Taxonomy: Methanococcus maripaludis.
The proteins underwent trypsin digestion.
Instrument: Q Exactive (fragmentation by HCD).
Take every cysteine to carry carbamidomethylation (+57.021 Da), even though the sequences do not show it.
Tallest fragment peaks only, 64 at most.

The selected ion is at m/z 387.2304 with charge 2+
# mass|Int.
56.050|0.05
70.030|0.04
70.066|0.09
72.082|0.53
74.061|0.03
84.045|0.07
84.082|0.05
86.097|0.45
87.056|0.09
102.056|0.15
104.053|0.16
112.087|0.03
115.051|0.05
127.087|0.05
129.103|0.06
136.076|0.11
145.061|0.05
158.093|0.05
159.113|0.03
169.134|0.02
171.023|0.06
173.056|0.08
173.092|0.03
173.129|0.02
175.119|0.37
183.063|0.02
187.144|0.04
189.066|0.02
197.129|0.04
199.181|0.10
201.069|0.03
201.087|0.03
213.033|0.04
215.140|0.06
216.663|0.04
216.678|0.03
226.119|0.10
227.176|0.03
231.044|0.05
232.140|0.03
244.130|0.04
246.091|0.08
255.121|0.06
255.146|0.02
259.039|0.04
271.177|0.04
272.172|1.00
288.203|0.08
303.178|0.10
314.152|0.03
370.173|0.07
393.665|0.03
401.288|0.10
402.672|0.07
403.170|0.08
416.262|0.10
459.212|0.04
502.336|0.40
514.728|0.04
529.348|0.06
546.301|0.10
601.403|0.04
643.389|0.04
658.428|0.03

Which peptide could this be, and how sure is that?
DGVTILR (very high)

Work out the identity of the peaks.
immonium V 72.082
immonium L/I 86.097
y4 502.336
y1 175.119
y3 401.288
y2 288.203
b2 173.056
a2 145.061
y1-NH3 158.093
a3 244.130
y2-NH3 271.177
y5 601.403
immonium R-NH3 112.087
y6 658.428
immonium T 74.061